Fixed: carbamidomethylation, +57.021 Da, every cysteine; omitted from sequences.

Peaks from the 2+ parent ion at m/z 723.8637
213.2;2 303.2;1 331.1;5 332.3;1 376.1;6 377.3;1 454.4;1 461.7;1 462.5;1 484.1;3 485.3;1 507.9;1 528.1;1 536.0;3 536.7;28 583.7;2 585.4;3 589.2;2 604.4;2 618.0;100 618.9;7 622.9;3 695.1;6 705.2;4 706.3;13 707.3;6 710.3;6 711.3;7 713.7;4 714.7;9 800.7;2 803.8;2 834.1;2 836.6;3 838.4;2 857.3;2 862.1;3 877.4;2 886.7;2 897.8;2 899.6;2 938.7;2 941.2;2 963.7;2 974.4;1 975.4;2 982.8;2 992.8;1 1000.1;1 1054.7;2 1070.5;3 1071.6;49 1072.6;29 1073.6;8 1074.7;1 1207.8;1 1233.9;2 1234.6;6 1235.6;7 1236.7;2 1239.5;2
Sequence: VLYPNDNFFEGK[Label:2H(4)]
Match probability: 0.65
Other contenders: none of these - 0.35
Observed mass: 1445.713 Da
Marked peaks:
376.1: b(3)
377.3: b(3) iso1
484.1: y(4)
536.7: y(9)^2
618.0: y(10)^2
714.7: prec-18^2
963.7: b(8)
1071.6: y(9)
1072.6: y(9) iso1
1234.6: y(10)

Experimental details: Derived from Homo sapiens. Conditions of this sample: strain: Flp-In T-REx 293; material: cells; time: 3 h induction. Protease: trypsin. Spectra were acquired on LTQ Orbitrap Elite. Fragment tolerance: 0.5 m/z.